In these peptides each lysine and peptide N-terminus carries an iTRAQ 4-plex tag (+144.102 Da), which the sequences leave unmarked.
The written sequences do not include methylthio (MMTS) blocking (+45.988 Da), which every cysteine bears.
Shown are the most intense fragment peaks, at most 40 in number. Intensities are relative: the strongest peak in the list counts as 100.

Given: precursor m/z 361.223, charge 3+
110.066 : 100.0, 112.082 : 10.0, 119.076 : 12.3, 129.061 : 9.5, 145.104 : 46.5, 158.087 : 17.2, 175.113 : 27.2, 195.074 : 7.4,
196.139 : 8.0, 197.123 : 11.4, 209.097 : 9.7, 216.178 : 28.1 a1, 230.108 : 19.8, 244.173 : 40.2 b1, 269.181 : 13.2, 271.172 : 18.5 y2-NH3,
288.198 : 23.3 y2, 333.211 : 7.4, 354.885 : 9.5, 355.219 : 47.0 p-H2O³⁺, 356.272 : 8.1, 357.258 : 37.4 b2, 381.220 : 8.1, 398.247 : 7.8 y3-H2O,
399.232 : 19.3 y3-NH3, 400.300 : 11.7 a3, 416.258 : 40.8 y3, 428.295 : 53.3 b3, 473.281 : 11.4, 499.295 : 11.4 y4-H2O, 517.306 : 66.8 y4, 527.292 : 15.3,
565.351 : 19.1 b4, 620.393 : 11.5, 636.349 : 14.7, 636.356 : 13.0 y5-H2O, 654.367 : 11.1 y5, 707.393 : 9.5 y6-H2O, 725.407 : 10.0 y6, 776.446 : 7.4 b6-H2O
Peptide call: VLAHTQIR
Confidence: 99%
Chemical formula: C45[13C]3H84N15[15N]O12
Theoretical neutral mass: 1080.6526 Da
Intensity explained: 56%
Bond coverage: 6 of 7
Measured neutral mass: 1080.647 Da
Order not fixed by the main ion series: I7-R8

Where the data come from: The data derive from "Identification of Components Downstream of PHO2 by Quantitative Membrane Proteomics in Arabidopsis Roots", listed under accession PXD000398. The sample derives from Arabidopsis thaliana. Recorded for this sample: material: root; fraction: SCX fraction 48. Enzyme used for proteolysis: trypsin. The instrument was TripleTOF 5600.